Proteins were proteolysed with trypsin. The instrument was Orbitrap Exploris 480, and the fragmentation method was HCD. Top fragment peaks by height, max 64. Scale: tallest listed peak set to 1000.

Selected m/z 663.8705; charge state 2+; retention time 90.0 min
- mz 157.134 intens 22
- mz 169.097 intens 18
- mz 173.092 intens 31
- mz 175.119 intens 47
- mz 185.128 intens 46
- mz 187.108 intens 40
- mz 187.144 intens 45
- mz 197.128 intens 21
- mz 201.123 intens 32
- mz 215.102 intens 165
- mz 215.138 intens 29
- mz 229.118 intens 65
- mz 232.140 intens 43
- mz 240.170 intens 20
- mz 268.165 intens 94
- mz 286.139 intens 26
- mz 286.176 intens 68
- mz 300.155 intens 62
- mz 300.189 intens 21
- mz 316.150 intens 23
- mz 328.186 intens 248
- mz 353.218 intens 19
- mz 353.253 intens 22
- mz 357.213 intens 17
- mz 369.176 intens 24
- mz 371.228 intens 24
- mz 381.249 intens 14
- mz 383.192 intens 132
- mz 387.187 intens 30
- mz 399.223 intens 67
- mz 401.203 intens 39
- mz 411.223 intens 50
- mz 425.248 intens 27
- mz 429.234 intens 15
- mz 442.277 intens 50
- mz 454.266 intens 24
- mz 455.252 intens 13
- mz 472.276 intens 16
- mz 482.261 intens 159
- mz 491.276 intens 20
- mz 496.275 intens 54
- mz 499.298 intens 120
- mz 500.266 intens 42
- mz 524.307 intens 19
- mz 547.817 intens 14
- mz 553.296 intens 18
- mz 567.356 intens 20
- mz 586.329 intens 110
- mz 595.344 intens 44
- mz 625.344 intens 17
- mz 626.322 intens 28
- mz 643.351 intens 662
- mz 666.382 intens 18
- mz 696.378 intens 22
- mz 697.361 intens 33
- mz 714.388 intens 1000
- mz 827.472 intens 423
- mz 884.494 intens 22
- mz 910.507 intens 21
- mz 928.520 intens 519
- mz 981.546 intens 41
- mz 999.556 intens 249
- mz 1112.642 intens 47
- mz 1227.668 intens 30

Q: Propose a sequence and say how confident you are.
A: VDLATIAGSGPLGR
Estimated confidence: very high

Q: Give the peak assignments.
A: {"714.39": "y8", "643.35": "y7", "928.52": "y10", "827.47": "y9", "999.56": "y11", "328.19": "b3", "215.10": "b2", "482.26": "b5-H2O", "499.30": "y5", "586.33": "y6", "268.17": "int GPL", "286.18": "int LAT", "399.22": "b4", "229.12": "int DL", "300.16": "int DLA", "442.28": "y4", "175.12": "y1", "1112.64": "y12", "185.13": "int LA", "187.14": "int TI-CO", "595.34": "b6-H2O", "232.14": "y2", "500.27": "b5", "981.55": "y11-H2O", "187.11": "a2", "401.20": "int DLAT", "697.36": "y8-NH3", "201.12": "int DL-CO", "173.09": "int AT", "1227.67": "y13", "215.14": "int TI", "626.32": "y7-NH3", "425.25": "y4-NH3", "371.23": "a4", "696.38": "y8-H2O", "157.13": "int LA-CO", "197.13": "int TI-H2O", "300.19": "a3", "910.51": "y10-H2O", "491.28": "y11-H2O++", "666.38": "b7-H2O", "357.21": "int ATIA", "625.34": "y7-H2O", "472.28": "a5", "547.82": "y12-H2O++"}

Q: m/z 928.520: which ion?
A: Peak at m/z 928.520, assigned y10: the last 10 residues (TIAGSGPLGR), charge 1+.

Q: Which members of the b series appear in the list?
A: b2, b3, b4 and b5.